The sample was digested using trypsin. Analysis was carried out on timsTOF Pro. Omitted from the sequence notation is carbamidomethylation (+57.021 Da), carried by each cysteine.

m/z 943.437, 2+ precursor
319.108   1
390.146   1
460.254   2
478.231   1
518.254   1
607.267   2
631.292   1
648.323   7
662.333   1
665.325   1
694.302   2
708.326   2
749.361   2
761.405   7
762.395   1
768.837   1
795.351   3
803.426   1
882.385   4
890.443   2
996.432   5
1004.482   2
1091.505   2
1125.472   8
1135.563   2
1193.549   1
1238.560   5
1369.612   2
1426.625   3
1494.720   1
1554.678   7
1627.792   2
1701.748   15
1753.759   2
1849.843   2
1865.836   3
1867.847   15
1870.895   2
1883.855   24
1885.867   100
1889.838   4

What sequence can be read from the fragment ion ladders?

The neutral mass is 1884.859 Da for the 2+ precursor at m/z 943.437.

y series from the C-terminal end, starting value H2O + H+ (19.018):
y? 478.231: +459.213 = a gap, not read here
y? 607.267: +129.036 = E
y? 694.302: +87.035 = S
y? 795.351: +101.049 = T
y? 882.385: +87.034 = S
y? 996.432: +114.047 = N
y? 1125.472: +129.040 = E
y? 1238.560: +113.088 = L/I
y? 1369.612: +131.052 = M
y? 1426.625: +57.013 = G
y? 1554.678: +128.053 = Q
y? 1701.748: +147.070 = F
Difference between MH+ and the last y ion: 184.12 = a gap consistent with A + L/I

From a start of one proton (1.007), the b ions read from the N-terminal end:
b? 460.254: +459.247 = a gap, not read here
b? 648.323: +188.069 = a gap consistent with G + M, or S + T
b? 761.405: +113.082 = L/I
b? 890.443: +129.038 = E
b? 1004.482: +114.039 = N
b? 1091.505: +87.023 = S

The steps fix [184.12 Da]FQGMLENSTSE[459.213 Da], where a mass stands for residues that they leave open. Read L as L or I.

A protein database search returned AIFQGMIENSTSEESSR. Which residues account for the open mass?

184.12: AI, 184.121 by calculation
459.213: ESSR, 459.208 by calculation
Whole peptide: calculated 1884.852 Da, measured 1884.859.

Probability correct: 0.99
Peaks accounted for: 478.231 is y4, 607.267 is y5, 694.302 is y6, 795.351 is y7, 882.385 is y8, 996.432 is y9, 1125.472 is y10, 1238.560 is y11, 1369.612 is y12, 1426.625 is y13, 1554.678 is y14, 1701.748 is y15, 460.254 is b4, 648.323 is b6, 761.405 is b7, 890.443 is b8, 1004.482 is b9, 1091.505 is b10, 768.837 is y14-H2O 2+, 631.292 is b6-NH3, 1885.867 is parent